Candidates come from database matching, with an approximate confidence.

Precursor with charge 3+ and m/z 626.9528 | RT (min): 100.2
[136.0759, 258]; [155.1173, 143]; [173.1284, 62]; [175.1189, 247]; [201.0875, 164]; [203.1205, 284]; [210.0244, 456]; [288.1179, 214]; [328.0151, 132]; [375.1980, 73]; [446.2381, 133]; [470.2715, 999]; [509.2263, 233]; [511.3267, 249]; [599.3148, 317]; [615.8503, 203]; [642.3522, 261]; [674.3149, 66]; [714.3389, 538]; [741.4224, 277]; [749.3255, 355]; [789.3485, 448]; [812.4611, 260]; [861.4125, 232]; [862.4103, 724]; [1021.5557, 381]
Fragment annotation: 175.1189 -> y1, 375.1980 -> y3, 446.2381 -> y4, 674.3149 -> y6, 789.3485 -> y7, 509.2263 -> y9(2+), 749.3255 -> b6, 862.4103 -> b7, 136.0759 -> imm Y
Leading candidate: YVEHGYLPMDNNAAER
Posterior probability: 0.90
Mass error: -0.0 ppm | Cleavages seen: 7 of 15 | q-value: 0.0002 | Source protein: Transposase (PP_3114, Q877K0) | Position in protein: 420-435 | Organism: Pseudomonas putida | Measured neutral mass: 1877.837 Da

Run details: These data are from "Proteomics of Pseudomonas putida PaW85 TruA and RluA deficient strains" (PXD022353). Sample source (organism): Pseudomonas putida KT2440. The sample: strain: PaW85 (KT2440 isogenic); material: whole cells; genotype: wild type; medium: M9 glucose + casamino acids; time: mid-log phase. The protein sample was treated with trypsin for digestion. The instrument in this experiment was LTQ Orbitrap XL.